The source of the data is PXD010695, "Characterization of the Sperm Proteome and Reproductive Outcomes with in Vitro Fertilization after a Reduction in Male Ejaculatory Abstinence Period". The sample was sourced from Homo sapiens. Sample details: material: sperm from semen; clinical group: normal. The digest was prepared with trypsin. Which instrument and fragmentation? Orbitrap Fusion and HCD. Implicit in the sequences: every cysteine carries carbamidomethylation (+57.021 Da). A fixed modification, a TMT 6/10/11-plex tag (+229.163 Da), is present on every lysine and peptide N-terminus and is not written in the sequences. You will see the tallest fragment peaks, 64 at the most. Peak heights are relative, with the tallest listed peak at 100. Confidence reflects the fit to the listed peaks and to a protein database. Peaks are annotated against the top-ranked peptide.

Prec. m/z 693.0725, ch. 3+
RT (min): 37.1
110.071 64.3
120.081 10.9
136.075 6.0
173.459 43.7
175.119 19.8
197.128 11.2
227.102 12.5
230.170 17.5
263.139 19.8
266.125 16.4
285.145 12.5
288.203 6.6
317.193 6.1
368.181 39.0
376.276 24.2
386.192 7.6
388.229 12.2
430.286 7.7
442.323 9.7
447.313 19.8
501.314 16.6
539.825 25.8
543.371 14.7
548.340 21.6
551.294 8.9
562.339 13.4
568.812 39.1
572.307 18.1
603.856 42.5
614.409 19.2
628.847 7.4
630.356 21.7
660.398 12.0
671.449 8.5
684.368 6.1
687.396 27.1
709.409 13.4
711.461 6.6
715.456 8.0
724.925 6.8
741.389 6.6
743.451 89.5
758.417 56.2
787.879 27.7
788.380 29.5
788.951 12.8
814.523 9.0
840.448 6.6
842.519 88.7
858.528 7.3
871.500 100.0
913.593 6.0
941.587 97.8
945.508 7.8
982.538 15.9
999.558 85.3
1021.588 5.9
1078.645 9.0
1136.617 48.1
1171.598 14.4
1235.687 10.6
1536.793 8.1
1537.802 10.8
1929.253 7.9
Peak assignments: 871.50 [y8] | 941.59 [b7] | 743.45 [b5] | 842.52 [b6] | 999.56 [y9] | 110.07 [Imm-H] | 758.42 [y7] | 1136.62 [y10] | 603.86 [b9(2+)] | 568.81 [y10(2+)] | 687.40 [precursor-NH3(3+)] | 539.83 [b8(2+)] | 630.36 [y6] | 175.12 [y1] | 614.41 [b4] | 230.17 [intact tag] | 501.31 [y5] | 266.13 [int(HQ)] | 982.54 [y9-NH3] | 543.37 [b3] | 788.95 [b12(2+)] | 388.23 [y4] | 660.40 [b10(2+)] | 1235.69 [y11] | 1078.65 [b8] | 814.52 [a6] | 715.46 [a5] | 430.29 [b2] | 741.39 [y7-NH3] | 317.19 [y3] | 913.59 [a7]
Top candidate: LSIAEVVHQLQEIAAAR
Est. probability: 99%
Elemental formula: C89[13C]4H158N25[15N]O27
Matched intensity: 69%
Backbone bonds with an ion: 14 of 16
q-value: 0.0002
Organism: Homo sapiens
Precursor neutral mass: 2076.196 Da